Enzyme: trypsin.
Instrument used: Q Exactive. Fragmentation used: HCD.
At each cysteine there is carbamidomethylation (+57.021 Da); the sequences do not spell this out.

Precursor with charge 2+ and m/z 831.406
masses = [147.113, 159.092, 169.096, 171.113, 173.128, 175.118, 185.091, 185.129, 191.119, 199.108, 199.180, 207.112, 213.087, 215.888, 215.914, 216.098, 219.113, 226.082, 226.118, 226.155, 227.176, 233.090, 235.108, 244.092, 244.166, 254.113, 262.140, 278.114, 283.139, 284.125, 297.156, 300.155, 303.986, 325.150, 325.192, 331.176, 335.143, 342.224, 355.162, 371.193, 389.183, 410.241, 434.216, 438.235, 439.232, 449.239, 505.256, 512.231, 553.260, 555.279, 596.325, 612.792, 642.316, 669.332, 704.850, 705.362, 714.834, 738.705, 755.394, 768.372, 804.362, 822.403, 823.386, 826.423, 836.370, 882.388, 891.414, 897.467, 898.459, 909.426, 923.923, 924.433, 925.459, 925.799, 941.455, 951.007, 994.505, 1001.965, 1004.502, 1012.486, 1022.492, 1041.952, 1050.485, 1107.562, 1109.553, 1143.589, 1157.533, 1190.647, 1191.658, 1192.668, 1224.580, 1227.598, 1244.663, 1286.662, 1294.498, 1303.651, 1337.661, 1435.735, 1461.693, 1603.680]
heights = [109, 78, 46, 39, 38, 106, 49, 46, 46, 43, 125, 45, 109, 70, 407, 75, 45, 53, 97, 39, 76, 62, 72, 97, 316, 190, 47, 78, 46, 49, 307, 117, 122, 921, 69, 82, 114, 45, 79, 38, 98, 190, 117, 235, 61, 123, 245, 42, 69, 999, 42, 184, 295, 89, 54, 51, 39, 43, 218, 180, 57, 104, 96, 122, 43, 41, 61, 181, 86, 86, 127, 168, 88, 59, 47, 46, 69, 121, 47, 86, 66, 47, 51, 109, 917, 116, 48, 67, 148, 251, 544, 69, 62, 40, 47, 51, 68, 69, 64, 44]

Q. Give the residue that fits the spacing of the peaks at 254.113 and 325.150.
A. Spacing 71.037 -> alanine (A), residue mass 71.037.

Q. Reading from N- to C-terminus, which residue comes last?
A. Arginine, R.

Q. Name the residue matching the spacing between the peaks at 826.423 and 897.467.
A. The step is 71.044; alanine (A) has residue mass 71.037 and matches it.

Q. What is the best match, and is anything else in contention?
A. [Gln->pyro-Glu]-QAAAIDPDAALHAVCR, near certain, 99%

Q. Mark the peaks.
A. 555.28: y10 2+ | 325.15: b4 | 1109.55: y10 | 1224.58: y11 | 297.16: a4 | 642.32: y5 | 505.26: y4 | 438.24: b5 | 755.39: y6 | 254.11: b3 | 410.24: a5 | 612.79: y11 2+ | 897.47: y8 | 449.24: y8 2+ | 826.42: y7 | 300.16: internal AID | 434.22: y3 | 335.14: y2 | 213.09: internal DP | 175.12: y1 | 822.40: parent-H2O 2+ | 226.12: a3 | 669.33: y12 2+ | 1012.49: y9 | 355.16: internal PDAA | 553.26: b6 | 1337.66: y12 | 704.85: y13 2+ | 284.13: internal PDA | 185.09: internal DP-CO | 185.13: internal AI | 836.37: b9 | 171.11: internal AV | 371.19: internal AAID